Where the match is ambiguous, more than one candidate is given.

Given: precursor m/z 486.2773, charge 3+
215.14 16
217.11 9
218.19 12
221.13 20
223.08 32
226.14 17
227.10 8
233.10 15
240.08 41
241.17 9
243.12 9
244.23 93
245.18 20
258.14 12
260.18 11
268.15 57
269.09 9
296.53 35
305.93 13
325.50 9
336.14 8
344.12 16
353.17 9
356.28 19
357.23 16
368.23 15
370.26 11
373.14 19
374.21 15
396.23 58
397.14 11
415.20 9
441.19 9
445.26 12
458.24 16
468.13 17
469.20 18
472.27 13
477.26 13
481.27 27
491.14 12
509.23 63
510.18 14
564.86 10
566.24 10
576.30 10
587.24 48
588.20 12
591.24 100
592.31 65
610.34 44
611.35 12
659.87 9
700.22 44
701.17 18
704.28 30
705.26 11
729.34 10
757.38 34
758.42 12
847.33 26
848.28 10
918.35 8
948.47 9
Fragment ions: 244.23 y2, 357.23 y3, 472.27 y4, 587.24 y5, 700.22 y6, 847.33 y7, 948.47 y8, 396.23 b4, 509.23 b5, 610.34 b6, 305.93 b6^2, 757.38 b7, 368.23 a4, 481.27 a5, 226.14 a2 or y2-H2O, 397.14 b4 iso1, 510.18 b5 iso1, 588.20 y5 iso1, 611.35 b6 iso1, 701.17 y6 iso1, 758.42 b7 iso1, 848.28 y7 iso1
Peptide matches:
1. RPAAITFLDDIPK (firm, 99%)
PTMs: none
Calculated mass: 1455.8086 Da
Mass error: +1.0 ppm
Intensity explained: 44%
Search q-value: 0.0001
Source protein: Long-chain-fatty-acid--CoA ligase (lcfB, O07610)
Location: 484-496
Taxon: Bacillus subtilis
Neutral mass: 1455.810 Da

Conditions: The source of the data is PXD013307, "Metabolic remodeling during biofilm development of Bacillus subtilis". Organism: Bacillus subtilis subsp. subtilis NCIB 3610 = ATCC 6051 = DSM 10. Conditions of this sample: strain: NCIB 3610; material: pellicle biofilm cells; time: 32 h. Proteins were proteolysed with trypsin. Fragmentation was done with HCD. Expect fragment mass errors of up to 0.5 m/z.